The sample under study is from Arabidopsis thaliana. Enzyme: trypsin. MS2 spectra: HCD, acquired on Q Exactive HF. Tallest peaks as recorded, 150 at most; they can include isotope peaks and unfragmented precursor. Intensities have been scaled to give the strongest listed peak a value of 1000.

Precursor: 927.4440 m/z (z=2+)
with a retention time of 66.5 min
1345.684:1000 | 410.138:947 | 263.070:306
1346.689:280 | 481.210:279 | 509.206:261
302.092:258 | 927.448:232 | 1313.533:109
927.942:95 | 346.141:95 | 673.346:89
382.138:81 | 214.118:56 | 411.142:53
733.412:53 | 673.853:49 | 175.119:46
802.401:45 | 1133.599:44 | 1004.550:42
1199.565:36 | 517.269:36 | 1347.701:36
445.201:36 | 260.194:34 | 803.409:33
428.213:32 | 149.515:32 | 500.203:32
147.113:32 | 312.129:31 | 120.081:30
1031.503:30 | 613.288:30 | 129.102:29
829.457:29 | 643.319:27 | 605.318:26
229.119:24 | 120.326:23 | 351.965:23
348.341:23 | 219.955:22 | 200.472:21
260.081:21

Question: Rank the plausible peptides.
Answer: M[+15.9949]DFVPDESAIKTDEIK (near certain, 99%)

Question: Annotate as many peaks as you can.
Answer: {"120.081": "imm. F", "129.102": "y1-H2O", "147.113": "y1", "260.194": "y2", "263.070": "b2", "346.141": "b3-CH4SO", "382.138": "a3", "410.138": "b3", "411.142": "b3 M+1", "481.210": "a4", "509.206": "b4", "605.318": "y5", "613.288": "int(PDESAI)", "673.346": "y12++", "673.853": "y12++ M+1", "733.412": "y6", "829.457": "y7-NH3", "927.448": "p++", "927.942": "p++ M+1", "1004.550": "y9", "1133.599": "y10", "1345.684": "y12", "1346.689": "y12 M+1", "1347.701": "y12 M+2"}

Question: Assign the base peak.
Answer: The ion y12 gives the peak at m/z 1345.684; it corresponds to the last 12 residues (PDESAIKTDEIK), charge 1+.

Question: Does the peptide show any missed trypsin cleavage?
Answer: The number of missed sites is 1: after K11.

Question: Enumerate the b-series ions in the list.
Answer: b2, b3 and b4.